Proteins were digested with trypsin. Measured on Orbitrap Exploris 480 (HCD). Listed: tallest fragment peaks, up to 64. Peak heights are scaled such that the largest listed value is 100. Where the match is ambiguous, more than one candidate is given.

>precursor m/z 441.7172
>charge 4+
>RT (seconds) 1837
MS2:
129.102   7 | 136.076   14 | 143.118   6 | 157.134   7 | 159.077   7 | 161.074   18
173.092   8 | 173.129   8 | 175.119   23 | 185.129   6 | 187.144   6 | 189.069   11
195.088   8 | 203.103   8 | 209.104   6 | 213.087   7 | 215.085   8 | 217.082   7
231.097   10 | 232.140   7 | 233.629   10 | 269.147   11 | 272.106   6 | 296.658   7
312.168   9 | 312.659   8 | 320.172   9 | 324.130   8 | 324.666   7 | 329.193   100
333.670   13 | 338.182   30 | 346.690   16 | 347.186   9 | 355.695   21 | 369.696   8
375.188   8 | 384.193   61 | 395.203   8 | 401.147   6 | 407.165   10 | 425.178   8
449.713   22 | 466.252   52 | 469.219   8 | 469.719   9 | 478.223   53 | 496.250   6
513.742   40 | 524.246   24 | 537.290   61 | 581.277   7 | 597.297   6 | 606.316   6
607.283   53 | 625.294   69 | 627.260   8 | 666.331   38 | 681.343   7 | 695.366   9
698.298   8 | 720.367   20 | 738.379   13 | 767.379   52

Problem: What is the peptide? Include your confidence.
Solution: {"SLHGETIAGMTEAHPGR": "99%"}

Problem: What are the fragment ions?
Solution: {"internal IA-CO": 157.134, "internal GM-CO": 161.074, "a2": 173.129, "y1": 175.119, "internal IA": 185.129, "internal GM": 189.069, "internal HG": 195.088, "internal ET-CO": 203.103, "internal AH": 209.104, "internal ET-H2O": 213.087, "internal ET": 231.097, "y2": 232.140, "y4++": 233.629, "y5++": 269.147, "y3-NH3": 312.168, "b3-H2O": 320.172, "internal HGE": 324.130, "y6-H2O++": 324.666, "y3": 329.193, "y6++": 333.670, "b3": 338.182, "b7++": 369.696, "y7-H2O++": 375.188, "y7++": 384.193, "b4": 395.203, "internal HGET": 425.178, "y8++": 449.713, "y4": 466.252, "y9-H2O++": 469.219, "y9-H2O++ iso1": 469.719, "y9++": 478.223, "a5": 496.250, "y10++": 513.742, "b5": 524.246, "y5": 537.290, "a6": 597.297, "b6-H2O": 607.283, "b6": 625.294, "y6": 666.331, "b7-H2O": 720.367, "b7": 738.379, "y7": 767.379}